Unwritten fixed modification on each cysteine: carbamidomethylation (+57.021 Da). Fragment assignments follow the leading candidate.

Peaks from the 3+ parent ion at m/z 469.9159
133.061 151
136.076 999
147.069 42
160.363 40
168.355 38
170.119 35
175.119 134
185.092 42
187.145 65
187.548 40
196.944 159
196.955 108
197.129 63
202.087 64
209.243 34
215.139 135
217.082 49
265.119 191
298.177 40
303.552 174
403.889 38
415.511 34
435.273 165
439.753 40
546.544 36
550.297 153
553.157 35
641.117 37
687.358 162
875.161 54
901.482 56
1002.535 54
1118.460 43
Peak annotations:
175.12  y1
435.27  y3
550.30  y4
687.36  y5
901.48  y7
1002.54  y8
265.12  a2
187.15  IT-CO internal
197.13  IT-H2O internal
215.14  IT internal
136.08  imm. Y
Call: YEITTIHN(deam)LFR
Confidence in the match: very strong
Calculated mass: 1406.7194 Da | Precursor mass error: +4.6 ppm | Bonds covered: 6 of 10 | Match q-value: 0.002 | Organism: Equus caballus | Measured neutral mass: 1406.726 Da | Residues the ladder does not order: Y1-I3, T5-I6, L9-F10

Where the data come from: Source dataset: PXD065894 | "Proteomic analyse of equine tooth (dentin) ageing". Material from Equus caballus was analysed. Dentin powder decalcified with EDTA, then guanidine hydrochloride extraction, dialysis, trypsin digestion, C18 ZipTip desalting; nano-LC C18 90 min gradient, Q Exactive HF DDA top16 HCD, label-free quantification. The sample: material: dentin. Enzyme: trypsin. Acquisition was done on Q Exactive HF.